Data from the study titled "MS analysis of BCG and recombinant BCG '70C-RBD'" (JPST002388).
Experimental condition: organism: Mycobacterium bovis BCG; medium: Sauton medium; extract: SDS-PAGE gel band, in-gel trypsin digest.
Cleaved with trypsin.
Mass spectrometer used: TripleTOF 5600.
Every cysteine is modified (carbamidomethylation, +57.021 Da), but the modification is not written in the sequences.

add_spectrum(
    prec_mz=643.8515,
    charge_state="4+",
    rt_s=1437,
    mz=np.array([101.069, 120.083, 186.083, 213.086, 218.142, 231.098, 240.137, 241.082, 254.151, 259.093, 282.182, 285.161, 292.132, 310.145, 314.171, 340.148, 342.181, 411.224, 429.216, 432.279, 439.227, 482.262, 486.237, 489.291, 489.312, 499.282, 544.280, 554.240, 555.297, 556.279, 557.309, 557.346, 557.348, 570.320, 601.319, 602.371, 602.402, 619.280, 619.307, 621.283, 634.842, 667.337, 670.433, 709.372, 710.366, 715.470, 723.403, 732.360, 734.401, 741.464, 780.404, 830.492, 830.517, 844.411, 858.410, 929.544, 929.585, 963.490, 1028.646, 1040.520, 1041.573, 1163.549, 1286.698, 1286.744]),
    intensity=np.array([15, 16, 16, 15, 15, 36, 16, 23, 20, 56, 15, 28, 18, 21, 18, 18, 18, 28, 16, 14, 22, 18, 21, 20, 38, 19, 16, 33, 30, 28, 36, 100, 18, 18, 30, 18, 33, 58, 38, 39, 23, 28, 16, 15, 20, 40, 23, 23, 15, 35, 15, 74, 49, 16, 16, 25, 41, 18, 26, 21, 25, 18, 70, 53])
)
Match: GITINAVAPGFIETQM[+15.9949]TAAIPLATR (90%)
PTMs: oxidation on M16 | Calculated mass: 2571.3731 Da | Error: +1.5 ppm | Matched intensity: 20% | Backbone bonds with an ion: 6 of 24 | Measured neutral mass: 2571.377 Da | Order not fixed by the main ion series: G1-N5, V7-F11, I12-A18, P21-R25
Labelled peaks: immonium F 120.083 | b3-H2O 254.151 | b5-NH3 482.262 | b5 499.282 | y5 557.346 | b6 570.320 | y6 670.433 | b8-NH3 723.403 | y7 741.464 | b11 1041.573 | parent²⁺ 1286.698